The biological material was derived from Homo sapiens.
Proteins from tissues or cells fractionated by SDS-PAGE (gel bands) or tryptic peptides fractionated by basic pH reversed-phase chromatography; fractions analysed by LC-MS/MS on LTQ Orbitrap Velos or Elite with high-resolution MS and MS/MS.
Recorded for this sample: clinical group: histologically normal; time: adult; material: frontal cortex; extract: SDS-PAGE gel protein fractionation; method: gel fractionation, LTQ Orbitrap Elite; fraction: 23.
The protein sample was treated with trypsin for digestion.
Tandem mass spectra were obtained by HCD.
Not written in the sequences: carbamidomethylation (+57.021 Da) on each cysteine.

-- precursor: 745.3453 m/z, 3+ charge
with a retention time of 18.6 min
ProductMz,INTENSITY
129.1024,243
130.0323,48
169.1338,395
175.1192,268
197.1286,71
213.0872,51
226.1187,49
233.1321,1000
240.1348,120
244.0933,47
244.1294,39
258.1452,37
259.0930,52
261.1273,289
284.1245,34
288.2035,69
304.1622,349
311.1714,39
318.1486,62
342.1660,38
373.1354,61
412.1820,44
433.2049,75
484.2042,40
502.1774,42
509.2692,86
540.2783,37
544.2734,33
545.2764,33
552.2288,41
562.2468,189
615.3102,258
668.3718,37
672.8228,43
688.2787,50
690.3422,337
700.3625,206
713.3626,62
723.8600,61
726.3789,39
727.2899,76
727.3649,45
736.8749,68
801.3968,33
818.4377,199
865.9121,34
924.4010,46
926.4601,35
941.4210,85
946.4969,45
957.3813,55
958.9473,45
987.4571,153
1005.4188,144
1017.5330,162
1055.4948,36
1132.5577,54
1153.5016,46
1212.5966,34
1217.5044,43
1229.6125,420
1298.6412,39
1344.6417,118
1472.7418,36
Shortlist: {"M[Oxidation]LGGEEEKDPDAQKKEEER": "99%"}
Mods: oxidation on M1
Explained intensity: 75%
Bond coverage: 16 of 18
From protein: Complexin-2 (CPLX2, Q6PUV4)
Organism: Homo sapiens
Residues the ladder does not order: M1-L2, G4-E5
Marked peaks:
175.12,y1
304.16,y2
433.20,y3
562.25,y4
690.34,y5
818.44,y6
946.50,y7
1017.53,y8
509.27,y8++
1132.56,y9
1229.61,y10
615.31,y10++
1344.64,y11
672.82,y11++
1472.74,y12
736.87,y12++
801.40,y13++
865.91,y14++
958.95,y16++
987.46,y17++
261.13,b2
318.15,b3
1005.42,b9
1217.50,b11
1212.60,y10-NH3
197.13,b2-CH4SO
311.17,b4-CH4SO
941.42,b9-CH4SO
1153.50,b11-CH4SO
233.13,a2
213.09,int. DP
240.13,int. EK-H2O
244.09,int. GGE
244.13,int. KD
258.15,int. EK
259.09,int. EE
284.12,int. PDA
373.14,int. GGEE
412.18,int. PDAQ
540.28,int. PDAQK
668.37,int. PDAQKK